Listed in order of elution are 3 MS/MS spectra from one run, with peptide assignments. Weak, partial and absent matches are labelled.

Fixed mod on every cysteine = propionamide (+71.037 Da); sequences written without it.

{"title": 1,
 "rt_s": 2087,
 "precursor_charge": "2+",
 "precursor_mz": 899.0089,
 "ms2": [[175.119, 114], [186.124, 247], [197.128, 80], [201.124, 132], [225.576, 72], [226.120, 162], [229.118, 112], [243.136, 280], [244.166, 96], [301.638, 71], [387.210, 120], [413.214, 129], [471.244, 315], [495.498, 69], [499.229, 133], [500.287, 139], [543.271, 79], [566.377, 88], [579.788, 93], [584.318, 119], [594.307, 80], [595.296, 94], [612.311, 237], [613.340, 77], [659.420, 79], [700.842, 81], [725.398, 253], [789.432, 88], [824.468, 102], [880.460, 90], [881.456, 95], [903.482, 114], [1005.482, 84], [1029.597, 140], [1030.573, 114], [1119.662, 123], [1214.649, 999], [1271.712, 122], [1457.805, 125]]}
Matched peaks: no assignments
Peptide: not identified

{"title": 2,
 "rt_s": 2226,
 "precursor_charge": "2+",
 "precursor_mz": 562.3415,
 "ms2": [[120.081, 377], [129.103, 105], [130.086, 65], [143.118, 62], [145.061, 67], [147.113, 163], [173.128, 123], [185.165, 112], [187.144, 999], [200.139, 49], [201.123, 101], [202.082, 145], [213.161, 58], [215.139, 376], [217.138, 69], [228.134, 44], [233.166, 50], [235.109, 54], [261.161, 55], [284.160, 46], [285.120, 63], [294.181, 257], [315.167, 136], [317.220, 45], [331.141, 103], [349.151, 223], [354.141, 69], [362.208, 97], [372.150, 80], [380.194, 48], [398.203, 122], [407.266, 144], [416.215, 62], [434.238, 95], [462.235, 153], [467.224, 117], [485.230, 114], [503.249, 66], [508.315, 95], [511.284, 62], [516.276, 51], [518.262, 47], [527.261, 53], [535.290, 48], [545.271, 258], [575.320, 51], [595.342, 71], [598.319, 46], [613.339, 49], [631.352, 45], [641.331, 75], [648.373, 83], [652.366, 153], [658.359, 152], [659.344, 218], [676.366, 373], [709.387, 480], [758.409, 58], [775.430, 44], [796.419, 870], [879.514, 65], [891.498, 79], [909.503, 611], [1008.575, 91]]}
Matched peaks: no assignments
Peptide: none found

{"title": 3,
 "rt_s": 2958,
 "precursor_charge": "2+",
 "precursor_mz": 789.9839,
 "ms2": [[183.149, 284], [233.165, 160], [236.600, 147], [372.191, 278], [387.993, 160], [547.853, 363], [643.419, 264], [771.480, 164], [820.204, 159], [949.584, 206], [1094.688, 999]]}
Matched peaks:
643.42  y7
771.48  y8 +Q
1094.69  y11 +PIL
547.85  y11(2+)
372.19  b3 +[Gln->pyro-Glu]-QIF
Peptide: [Gln->pyro-Glu]-QIFIPILQGLALAAK [90%]
Formula: C77H127N17O18 | Intensity explained: 65%

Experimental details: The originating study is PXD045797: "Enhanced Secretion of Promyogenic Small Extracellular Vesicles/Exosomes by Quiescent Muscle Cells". Material from Mus musculus was analysed. The study asks how small extracellular vesicles (exosomes) secreted by C2C12 muscle cells differ between cell states: proliferating myoblasts, quiescent (G0) myoblasts and differentiated myotubes. Exosomes were purified by ultracentrifugation and profiled by LC-MS/MS proteomics. Experimental condition: strain: C2C12A2 myoblast subclone; material: small extracellular vesicles (exosomes) from culture supernatant; extract: ultracentrifugation exosome pellet, SDS-PAGE in-gel trypsin digest. Enzyme used for proteolysis: trypsin. The fragmentation method was HCD, and the measurements were made on Orbitrap Exploris 240.